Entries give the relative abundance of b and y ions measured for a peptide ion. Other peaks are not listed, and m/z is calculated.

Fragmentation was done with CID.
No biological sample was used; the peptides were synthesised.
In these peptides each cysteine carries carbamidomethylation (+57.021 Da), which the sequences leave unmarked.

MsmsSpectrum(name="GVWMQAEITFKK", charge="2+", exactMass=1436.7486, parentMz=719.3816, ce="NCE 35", productMz=[275.208, 343.176, 383.229, 422.276, 474.217, 482.777, 523.324, 548.297, 602.276, 636.408, 641.337, 646.329, 673.313, 690.871, 765.451, 802.355, 836.488, 915.439, 964.546, 1016.487, 1095.587, 1163.555, 1281.666, 1291.650], y=[3, 16, 1, 6, 10, 2, 17, 9, 6, 15, 100, 5, 8, 6, 17, 6, 34, 8, 40, 4, 26, 4, 7, 3], annotation=["y2", "b3", "y6++", "y3", "b4", "y8++", "y4", "y9++", "b5", "y5", "y10++", "b11++", "b6", "y11++", "y6", "b7", "y7", "b8", "y8", "b9", "y9", "b10", "y10", "b11"])

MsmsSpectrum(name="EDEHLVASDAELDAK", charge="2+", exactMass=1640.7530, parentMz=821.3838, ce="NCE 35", productMz=[245.077, 333.177, 374.119, 381.187, 424.703, 441.204, 446.261, 511.178, 534.236, 566.298, 575.304, 598.757, 624.262, 634.828, 646.341, 655.299, 699.349, 723.331, 748.331, 756.862, 761.368, 794.368, 848.400, 881.400, 919.437, 996.427, 1018.505, 1067.464, 1131.589, 1196.507, 1268.648, 1309.591, 1397.691, 1424.618, 1495.655, 1512.718], y=[2, 5, 1, 2, 1, 1, 8, 11, 1, 1, 5, 2, 43, 19, 24, 1, 29, 42, 1, 5, 12, 21, 38, 4, 100, 9, 90, 4, 30, 7, 2, 4, 1, 17, 7, 1], annotation=["b2", "y3", "b3", "y7++", "y8++", "b8++", "y4", "b4", "b10++", "y11++", "y5", "b11++", "b5", "y12++", "y6", "b12++", "y13++", "b6", "b14++", "y14++", "y7", "b7", "y8", "b8", "y9", "b9", "y10", "b10", "y11", "b11", "y12", "b12", "y13", "b13", "b14", "y14"])

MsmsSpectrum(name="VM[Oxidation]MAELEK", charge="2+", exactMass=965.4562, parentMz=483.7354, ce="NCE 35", productMz=[147.113, 247.111, 276.155, 295.163, 360.683, 378.152, 389.239, 434.201, 449.189, 518.282, 578.231, 589.319, 691.315, 720.360, 820.358, 867.395], y=[1, 21, 1, 1, 1, 5, 5, 23, 2, 5, 2, 20, 2, 100, 3, 12], annotation=["y1", "b2", "y2", "y5++", "y6++", "b3", "y3", "y7++", "b4", "y4", "b5", "y5", "b6", "y6", "b7", "y7"])

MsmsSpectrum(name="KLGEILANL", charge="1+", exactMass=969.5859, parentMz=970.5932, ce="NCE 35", productMz=[299.208, 317.182, 428.250, 430.266, 541.334, 543.350, 654.419, 672.393, 725.456, 729.414, 839.499, 842.498], y=[2, 1, 8, 2, 36, 3, 59, 1, 100, 2, 72, 7], annotation=["b3", "y3", "b4", "y4", "b5", "y5", "b6", "y6", "b7", "y7", "b8", "y8"])

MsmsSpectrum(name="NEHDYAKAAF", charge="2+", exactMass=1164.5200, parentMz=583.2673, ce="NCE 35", productMz=[166.086, 237.123, 244.093, 254.150, 308.160, 330.125, 335.682, 365.643, 381.152, 393.195, 429.691, 436.255, 461.725, 465.209, 496.179, 500.728, 507.293, 526.246, 659.242, 670.356, 730.279, 785.383, 858.374, 922.442, 929.411, 1000.448], y=[2, 6, 1, 3, 2, 3, 1, 1, 8, 2, 6, 26, 82, 28, 12, 100, 9, 7, 9, 10, 22, 12, 12, 9, 3, 6], annotation=["y1", "y2", "b2", "y5++", "y3", "b5++", "y6++", "b6++", "b3", "y7++", "b7++", "y4", "y8++", "b8++", "b4", "b9++", "y5", "y9++", "b5", "y6", "b6", "y7", "b7", "y8", "b8", "b9"])